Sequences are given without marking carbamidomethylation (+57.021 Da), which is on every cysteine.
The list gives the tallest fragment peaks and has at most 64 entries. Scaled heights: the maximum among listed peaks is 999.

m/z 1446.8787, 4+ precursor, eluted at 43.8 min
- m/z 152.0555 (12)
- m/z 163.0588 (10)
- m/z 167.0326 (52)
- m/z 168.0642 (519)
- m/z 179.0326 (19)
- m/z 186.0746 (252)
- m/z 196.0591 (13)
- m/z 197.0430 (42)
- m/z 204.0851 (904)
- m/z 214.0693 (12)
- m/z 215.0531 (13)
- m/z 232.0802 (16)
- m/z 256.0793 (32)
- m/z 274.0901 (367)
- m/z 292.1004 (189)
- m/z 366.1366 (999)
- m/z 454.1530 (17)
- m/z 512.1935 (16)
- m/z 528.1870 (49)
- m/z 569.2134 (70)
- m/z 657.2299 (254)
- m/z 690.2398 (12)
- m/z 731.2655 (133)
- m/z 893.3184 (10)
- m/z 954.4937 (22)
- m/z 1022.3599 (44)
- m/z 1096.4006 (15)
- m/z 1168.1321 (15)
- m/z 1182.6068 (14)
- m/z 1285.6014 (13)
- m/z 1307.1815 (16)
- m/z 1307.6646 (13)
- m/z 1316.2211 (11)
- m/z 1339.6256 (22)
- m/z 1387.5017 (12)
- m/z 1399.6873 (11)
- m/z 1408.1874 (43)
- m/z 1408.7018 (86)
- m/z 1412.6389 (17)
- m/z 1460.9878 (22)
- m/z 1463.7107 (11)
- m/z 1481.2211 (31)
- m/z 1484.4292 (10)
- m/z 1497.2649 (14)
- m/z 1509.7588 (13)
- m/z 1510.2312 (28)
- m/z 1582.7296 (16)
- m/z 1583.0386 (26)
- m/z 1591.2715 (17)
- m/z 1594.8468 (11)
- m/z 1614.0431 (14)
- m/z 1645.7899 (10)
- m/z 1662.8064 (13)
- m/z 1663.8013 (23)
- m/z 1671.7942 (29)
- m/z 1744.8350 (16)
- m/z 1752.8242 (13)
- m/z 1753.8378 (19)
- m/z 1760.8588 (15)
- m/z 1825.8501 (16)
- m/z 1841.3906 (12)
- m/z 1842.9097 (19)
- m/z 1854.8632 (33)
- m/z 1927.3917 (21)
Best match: none found
Observed mass: 5783.486 Da

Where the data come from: The digesting enzyme was trypsin. Fragmentation used: HCD.